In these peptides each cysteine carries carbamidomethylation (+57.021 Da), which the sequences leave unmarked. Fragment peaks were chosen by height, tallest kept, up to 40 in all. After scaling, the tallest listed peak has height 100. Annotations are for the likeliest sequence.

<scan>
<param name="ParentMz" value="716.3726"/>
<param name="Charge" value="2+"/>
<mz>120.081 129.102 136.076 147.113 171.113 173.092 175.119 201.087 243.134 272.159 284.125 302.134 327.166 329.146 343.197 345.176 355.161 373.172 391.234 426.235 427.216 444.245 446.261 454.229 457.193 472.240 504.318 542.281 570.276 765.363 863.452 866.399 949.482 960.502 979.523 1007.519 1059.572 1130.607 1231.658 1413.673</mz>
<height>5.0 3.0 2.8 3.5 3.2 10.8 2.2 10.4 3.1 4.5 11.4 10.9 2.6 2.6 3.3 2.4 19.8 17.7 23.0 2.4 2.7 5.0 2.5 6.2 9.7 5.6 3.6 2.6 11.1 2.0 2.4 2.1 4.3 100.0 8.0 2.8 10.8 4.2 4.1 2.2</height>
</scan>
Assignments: 147.113 [y1] | 391.234 [y3] | 504.318 [y4] | 863.452 [y7] | 960.502 [y8] | 1059.572 [y9] | 1130.607 [y10] | 1231.658 [y11] | 201.087 [b2] | 302.134 [b3] | 373.172 [b4] | 472.240 [b5] | 129.102 [y1-H2O] | 284.125 [b3-H2O] | 355.161 [b4-H2O] | 454.229 [b5-H2O] | 173.092 [a2] | 345.176 [a4] | 444.245 [a5] | 171.113 [internal-AV] | 243.134 [internal-EI] | 272.159 [internal-TAV] | 427.216 [internal-VPTE] | 457.193 [internal-PTEE] | 570.276 [internal-PTEEI] | 120.081 [imm. F]
First choice: AETAVPTEEIPFK - 0.99
Modifications: none
Formula: C65H102N14O22
Calculated mass: 1430.7293 Da
Explained intensity: 87%
Cleavages seen: 8 of 12
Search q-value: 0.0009
Neutral mass: 1430.731 Da

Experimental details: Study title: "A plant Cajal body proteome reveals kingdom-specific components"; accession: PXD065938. The specimen is from Nicotiana benthamiana. Conditions of this sample: material: leaf nuclear fractions and isolated Cajal bodies; extract: fluorescence-activated sorted nuclei and particles, crosslink reversed; method: label-free, Orbitrap Exploris 480, top20 HCD; pooled peak list. The digestion used trypsin. Multiply charged fragments may be listed at their singly charged m/z, since the data were charge-deconvoluted.